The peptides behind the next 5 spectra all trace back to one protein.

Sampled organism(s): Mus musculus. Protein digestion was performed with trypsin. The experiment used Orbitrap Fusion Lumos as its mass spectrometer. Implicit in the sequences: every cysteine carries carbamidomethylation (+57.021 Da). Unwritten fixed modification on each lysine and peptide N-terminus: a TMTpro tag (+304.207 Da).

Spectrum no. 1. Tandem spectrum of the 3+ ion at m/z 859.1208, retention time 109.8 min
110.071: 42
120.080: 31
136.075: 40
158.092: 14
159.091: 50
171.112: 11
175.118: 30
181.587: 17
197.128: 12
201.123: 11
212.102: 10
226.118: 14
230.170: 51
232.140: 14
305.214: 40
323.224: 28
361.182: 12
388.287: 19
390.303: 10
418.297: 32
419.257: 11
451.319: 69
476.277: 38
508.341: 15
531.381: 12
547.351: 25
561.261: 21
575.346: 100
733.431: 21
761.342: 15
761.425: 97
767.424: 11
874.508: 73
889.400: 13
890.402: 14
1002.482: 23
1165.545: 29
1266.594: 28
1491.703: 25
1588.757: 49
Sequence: GNVWLIPPQTYLQAEAEEGR - secure, 98%
Ion assignments:
575.346 → b3+
761.425 → b4+
874.508 → b5+
159.091 → Imm-W
1588.757 → y14+
136.075 → Imm-Y
305.214 → whole tag
476.277 → b2+
175.118 → y1+
1165.545 → y10+
1266.594 → y11+
547.351 → a3+
1491.703 → y13+
1002.482 → y9+
733.431 → a4+
561.261 → y5+
761.342 → y7+
232.140 → y2+
226.118 → internal PQ
890.402 → y8+ isotope
158.092 → y1-NH3+
889.400 → y8+
361.182 → y3+

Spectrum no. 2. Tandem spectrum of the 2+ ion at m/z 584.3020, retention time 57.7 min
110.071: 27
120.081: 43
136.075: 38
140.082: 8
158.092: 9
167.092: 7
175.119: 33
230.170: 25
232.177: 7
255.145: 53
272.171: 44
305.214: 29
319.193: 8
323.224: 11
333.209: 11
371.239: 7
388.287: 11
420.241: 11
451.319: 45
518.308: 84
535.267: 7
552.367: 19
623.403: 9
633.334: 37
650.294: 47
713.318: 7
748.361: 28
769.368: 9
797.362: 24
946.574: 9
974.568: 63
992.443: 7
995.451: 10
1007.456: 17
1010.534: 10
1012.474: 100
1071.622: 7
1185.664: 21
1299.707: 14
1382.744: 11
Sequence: DDDFVPR - secure, 99%
Ion assignments:
518.308 → y4+
255.145 → y2-NH3+
650.294 → b3+
272.171 → y2+
120.081 → Imm-F
633.334 → y5+
175.119 → y1+
305.214 → whole tag
748.361 → y6+
797.362 → b4+
420.241 → b1+
769.368 → a4+
158.092 → y1-NH3+
535.267 → b2+
371.239 → y3+

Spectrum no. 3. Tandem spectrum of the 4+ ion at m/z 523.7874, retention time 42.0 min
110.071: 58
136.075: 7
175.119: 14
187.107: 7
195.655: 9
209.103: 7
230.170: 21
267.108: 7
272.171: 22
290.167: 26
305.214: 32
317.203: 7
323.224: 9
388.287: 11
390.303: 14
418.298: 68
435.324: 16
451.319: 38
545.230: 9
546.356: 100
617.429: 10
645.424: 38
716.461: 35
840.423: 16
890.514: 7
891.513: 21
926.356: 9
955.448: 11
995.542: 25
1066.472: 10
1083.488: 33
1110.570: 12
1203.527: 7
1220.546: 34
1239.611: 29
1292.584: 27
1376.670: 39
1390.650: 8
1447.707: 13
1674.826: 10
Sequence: IQVAHEDSGREDK - secure, 99%
Ion assignments:
546.356 → b2+
418.298 → b1+
110.071 → Imm-H
1376.670 → y9+
645.424 → b3+
451.319 → y1+
716.461 → b4+
305.214 → whole tag
1239.611 → y8+
995.542 → y6+
390.303 → a1+
1447.707 → y10+
1110.570 → y7+
617.429 → a3+
1674.826 → y12+
209.103 → internal AH
267.108 → internal HE

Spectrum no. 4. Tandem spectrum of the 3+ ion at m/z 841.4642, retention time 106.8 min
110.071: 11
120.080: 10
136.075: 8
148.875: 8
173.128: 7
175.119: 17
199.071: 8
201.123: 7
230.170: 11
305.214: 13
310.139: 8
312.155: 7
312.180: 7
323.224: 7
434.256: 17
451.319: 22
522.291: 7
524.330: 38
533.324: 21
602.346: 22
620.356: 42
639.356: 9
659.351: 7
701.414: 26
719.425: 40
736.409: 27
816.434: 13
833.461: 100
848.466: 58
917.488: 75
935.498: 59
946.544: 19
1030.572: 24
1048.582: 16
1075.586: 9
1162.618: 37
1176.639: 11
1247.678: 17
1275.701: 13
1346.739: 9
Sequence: EVSVESLQAISELPPDVLHR - secure, 99%
Ion assignments:
833.461 → y7+
917.488 → b6-H2O+
935.498 → b6+
848.466 → b5+
620.356 → b3+
719.425 → b4+
524.330 → y4+
1162.618 → y10+
736.409 → y6+
701.414 → b4-H2O+
1030.572 → b7-H2O+
602.346 → b3-H2O+
533.324 → b2+
946.544 → y8+
175.119 → y1+
434.256 → b1+
1247.678 → b9+
1048.582 → b7+
816.434 → y7-NH3+
1275.701 → y11+
305.214 → whole tag
110.071 → Imm-H
1176.639 → b8+
1346.739 → y12+
639.356 → y5+
1075.586 → y9+
310.139 → internal PPD
522.291 → internal PPDVL
201.123 → internal SL
173.128 → internal SL-CO
312.180 → y2+
312.155 → internal PDV
659.351 → internal PPDVLH

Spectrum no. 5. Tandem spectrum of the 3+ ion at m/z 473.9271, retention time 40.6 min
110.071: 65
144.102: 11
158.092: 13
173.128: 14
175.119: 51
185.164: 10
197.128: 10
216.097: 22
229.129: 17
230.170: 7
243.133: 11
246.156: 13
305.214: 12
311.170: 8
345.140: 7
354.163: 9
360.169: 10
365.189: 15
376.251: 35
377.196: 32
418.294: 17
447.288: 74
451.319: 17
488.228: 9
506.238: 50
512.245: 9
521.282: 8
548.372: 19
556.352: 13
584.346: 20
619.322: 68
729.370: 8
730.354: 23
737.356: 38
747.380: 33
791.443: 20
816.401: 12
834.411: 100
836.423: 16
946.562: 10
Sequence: AAHVSEQFAR - secure, 99%
Ion assignments:
447.288 → b2+
110.071 → Imm-H
175.119 → y1+
737.356 → y6+
376.251 → b1+
584.346 → b3+
229.129 → y2-NH3+
836.423 → y7+
246.156 → y2+
556.352 → a3+
158.092 → y1-NH3+
305.214 → whole tag
521.282 → y4+
345.140 → internal SEQ

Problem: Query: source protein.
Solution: Cullin-7 (Cul7, Q8VE73).